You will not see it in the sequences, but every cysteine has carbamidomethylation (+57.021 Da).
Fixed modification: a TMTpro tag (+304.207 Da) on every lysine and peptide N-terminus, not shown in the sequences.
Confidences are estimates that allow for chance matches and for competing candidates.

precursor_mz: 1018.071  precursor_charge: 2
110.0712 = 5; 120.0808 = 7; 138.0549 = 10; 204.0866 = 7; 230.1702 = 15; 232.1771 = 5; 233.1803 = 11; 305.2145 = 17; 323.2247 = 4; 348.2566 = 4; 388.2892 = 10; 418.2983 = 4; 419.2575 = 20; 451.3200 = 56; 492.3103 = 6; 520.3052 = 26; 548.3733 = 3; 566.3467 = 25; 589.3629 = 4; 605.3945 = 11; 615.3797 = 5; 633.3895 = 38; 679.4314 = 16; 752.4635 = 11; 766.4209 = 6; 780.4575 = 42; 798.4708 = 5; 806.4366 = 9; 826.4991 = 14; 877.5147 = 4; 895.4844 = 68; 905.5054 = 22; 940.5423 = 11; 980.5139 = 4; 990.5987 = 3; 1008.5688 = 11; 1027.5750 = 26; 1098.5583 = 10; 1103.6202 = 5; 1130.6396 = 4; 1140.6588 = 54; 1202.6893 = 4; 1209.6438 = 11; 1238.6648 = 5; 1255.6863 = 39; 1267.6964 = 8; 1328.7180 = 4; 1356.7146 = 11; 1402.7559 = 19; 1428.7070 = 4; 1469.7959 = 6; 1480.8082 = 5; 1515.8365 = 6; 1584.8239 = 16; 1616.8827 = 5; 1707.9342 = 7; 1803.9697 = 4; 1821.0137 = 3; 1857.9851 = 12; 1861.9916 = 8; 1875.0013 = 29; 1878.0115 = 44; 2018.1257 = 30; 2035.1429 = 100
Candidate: NTLFN[+0.9840]LSNFLDK
Match probability: 99%
Molecular formula: C81[13C]14H149N17[15N]4O27; Calculated mass: 2034.1283 Da; Explained intensity: 69%; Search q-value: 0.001; Observed mass: 2034.127 Da
Interpreted peaks: 451.3200 = y1 | 566.3467 = y2 | 679.4314 = y3 | 826.4991 = y4 | 940.5423 = y5 | 1027.5750 = y6 | 1140.6588 = y7 | 1255.6863 = y8 | 1402.7559 = y9 | 1515.8365 = y10 | 1616.8827 = y11 | 419.2575 = b1 | 520.3052 = b2 | 633.3895 = b3 | 780.4575 = b4 | 895.4844 = b5 | 1008.5688 = b6 | 1209.6438 = b8 | 1356.7146 = b9 | 1469.7959 = b10 | 1584.8239 = b11 | 1238.6648 = y8-NH3 | 615.3797 = b3-H2O | 492.3103 = a2 | 605.3945 = a3 | 752.4635 = a4 | 1328.7180 = a9 | 2035.1429 = precursor | 120.0808 = imm. F | 305.2145 = cleaved tag

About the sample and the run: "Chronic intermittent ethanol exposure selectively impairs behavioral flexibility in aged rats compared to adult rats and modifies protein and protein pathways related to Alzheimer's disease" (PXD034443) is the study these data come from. In terms of species, the sample is from Rattus norvegicus. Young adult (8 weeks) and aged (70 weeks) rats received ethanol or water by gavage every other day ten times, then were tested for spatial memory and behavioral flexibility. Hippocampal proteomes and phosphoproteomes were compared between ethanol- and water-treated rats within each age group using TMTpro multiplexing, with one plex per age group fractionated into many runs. Recorded for this sample: material: hippocampus; time: aged (70 weeks old at start); tmt mix: ethanol gavage and water gavage rats; fraction: 14. The protein sample was treated with trypsin for digestion. The measurements were made on Q Exactive HF.